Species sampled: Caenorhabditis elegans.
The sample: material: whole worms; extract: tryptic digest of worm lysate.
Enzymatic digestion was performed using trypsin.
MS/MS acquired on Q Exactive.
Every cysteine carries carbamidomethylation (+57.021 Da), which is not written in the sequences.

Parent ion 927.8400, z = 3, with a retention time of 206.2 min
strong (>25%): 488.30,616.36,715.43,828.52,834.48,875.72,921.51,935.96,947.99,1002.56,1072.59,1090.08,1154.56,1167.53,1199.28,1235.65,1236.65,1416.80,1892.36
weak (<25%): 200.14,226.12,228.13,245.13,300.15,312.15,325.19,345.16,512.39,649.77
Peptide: AITGIGHLASVINGELYDELVQDLLK
ID confidence: 90%
Could also be: none close
Modified residues: none | Matched intensity: 62% | Backbone bonds with an ion: 8 of 25 | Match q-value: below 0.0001 | Taxon: Caenorhabditis elegans | Measured neutral mass: 2780.498 Da | Residues whose order the peaks leave open: A1-A9, V11-L16, D18-E19, D23-K26
Ions assigned:
- 200.14: int. IN-CO
- 228.13: int. IN
- 300.15: int. GEL
- 325.19: b4-H2O
- 488.30: y4
- 616.36: y5
- 715.43: y6
- 828.52: y7
- 834.48: b9
- 921.51: b10
- 1002.56: b11-H2O
- 1072.59: y9
- 1235.65: y10
- 1236.65: y10 isotope